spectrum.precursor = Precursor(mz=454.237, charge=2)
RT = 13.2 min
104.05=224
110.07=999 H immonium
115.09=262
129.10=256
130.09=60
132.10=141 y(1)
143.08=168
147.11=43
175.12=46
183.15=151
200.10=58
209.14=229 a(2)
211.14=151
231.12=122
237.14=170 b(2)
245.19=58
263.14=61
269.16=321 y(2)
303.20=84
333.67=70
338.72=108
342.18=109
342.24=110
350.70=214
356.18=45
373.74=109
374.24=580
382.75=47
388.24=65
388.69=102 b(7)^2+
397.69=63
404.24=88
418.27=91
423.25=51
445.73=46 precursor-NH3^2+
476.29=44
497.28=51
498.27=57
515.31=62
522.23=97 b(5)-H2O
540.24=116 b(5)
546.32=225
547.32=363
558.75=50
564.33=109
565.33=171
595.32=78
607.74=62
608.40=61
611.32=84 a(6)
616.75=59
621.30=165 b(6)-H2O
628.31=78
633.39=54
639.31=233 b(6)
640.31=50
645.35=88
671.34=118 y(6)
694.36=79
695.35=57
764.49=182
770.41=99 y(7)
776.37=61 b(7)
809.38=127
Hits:
1. HVDSTVHL: 95%
Mods: none | Elemental formula: C39H62N12O13 | Intensity explained: 35% | Cleavages seen: 5 of 7 | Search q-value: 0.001

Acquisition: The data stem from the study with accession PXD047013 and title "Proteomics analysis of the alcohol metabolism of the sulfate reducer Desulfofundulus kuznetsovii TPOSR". The sample under study is from Desulfofundulus sp. TPOSR. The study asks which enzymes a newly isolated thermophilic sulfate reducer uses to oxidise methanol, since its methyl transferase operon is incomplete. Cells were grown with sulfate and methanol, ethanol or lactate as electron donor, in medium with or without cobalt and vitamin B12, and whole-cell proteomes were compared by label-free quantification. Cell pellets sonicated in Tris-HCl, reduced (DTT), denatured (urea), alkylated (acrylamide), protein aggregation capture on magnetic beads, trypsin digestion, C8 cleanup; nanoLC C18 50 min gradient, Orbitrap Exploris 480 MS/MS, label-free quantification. The sample: strain: TPOSR (DSM 110707); genome: GCF_011393055.1; material: cells; treatment: methanol (20 mM) as electron donor; time: mid-exponential phase. Proteins were digested with trypsin. The fragmentation method was HCD, and the measurements were made on Orbitrap Exploris 480.